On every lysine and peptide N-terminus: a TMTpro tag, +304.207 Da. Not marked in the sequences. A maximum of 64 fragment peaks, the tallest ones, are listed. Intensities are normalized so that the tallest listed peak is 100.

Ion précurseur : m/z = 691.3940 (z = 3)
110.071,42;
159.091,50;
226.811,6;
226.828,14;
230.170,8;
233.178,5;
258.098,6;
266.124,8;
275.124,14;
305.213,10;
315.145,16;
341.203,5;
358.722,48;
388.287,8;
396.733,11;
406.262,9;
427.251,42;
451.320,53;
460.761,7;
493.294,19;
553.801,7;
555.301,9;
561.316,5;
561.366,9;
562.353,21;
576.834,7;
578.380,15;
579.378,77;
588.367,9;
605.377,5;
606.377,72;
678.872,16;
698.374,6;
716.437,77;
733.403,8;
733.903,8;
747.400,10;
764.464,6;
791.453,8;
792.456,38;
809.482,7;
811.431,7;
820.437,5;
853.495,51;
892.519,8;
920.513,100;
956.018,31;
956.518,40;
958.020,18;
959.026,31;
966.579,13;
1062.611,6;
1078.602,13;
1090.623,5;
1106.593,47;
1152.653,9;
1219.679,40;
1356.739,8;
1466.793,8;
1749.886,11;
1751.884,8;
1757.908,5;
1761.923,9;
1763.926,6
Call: TSIWQWIHHQK (0.99)
Modifications: only the fixed ones; Chemical formula: C85[13C]14H148N22[15N]4O22; Mass error: -0.5 ppm; Bond coverage: 10 of 10; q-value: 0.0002
Fragment assignments: {"Imm-H": 110.071, "Imm-W": 159.091, "internal HQ": 266.124, "internal HH": 275.124, "tag ion": 305.213, "internal WQ": 315.145, "y3^2+": 358.722, "b1": 406.262, "y4^2+": 427.251, "y1": 451.320, "b2": 493.294, "y2-H2O": 561.366, "y2-NH3": 562.353, "y6^2+": 576.834, "a3": 578.380, "y2": 579.378, "b3-H2O": 588.367, "b3": 606.377, "b8^2+": 678.872, "y3": 716.437, "y8^2+": 733.903, "b9^2+": 747.400, "a4": 764.464, "b4": 792.456, "b10^2+": 811.431, "y4": 853.495, "a5": 892.519, "b5": 920.513, "y5": 966.579, "a6": 1078.602, "b6": 1106.593, "y6": 1152.653, "b7": 1219.679, "b8": 1356.739, "y8": 1466.793}

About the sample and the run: The protease here was trypsin. Acquired on Orbitrap Fusion Lumos.